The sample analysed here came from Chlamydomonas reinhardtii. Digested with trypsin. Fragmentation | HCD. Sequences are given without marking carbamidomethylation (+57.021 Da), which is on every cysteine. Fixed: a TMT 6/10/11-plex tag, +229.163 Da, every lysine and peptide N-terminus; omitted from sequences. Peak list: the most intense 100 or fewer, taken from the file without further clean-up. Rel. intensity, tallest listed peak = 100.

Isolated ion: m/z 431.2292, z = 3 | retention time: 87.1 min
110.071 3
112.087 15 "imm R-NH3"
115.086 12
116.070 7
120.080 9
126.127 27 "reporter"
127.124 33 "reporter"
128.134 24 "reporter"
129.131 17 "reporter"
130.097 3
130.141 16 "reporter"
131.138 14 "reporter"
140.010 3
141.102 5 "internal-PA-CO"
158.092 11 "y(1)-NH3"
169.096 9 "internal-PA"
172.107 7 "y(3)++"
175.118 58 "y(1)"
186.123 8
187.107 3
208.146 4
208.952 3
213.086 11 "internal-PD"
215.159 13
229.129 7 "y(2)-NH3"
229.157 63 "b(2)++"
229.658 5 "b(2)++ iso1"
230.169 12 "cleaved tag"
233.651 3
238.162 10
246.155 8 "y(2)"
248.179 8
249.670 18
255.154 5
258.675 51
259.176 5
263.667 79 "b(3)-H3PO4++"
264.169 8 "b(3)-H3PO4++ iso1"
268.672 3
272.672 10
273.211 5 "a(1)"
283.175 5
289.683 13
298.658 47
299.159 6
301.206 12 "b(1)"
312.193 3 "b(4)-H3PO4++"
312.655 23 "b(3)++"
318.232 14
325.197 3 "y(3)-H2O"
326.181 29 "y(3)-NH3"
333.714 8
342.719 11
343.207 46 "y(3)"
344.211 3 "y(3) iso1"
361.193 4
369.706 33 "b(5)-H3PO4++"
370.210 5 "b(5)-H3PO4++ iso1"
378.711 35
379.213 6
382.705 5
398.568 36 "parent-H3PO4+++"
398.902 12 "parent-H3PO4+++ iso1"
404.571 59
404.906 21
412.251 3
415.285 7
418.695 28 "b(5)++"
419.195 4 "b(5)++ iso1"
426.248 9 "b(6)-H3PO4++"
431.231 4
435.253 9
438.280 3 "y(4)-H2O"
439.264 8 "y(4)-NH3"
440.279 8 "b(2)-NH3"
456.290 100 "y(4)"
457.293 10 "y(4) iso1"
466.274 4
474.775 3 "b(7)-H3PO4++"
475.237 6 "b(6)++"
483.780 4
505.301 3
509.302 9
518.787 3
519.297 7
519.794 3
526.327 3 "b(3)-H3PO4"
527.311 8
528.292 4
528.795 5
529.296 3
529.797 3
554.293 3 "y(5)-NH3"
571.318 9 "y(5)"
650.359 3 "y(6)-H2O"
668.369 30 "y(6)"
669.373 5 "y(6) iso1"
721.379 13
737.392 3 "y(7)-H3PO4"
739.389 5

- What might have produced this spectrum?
  ARS(+79.97)PDLPAR - firm, 99%

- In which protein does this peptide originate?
  DUF4476 domain-containing protein (CHLRE_10g424600v5, A0A2K3D9F4), residues 911 to 919.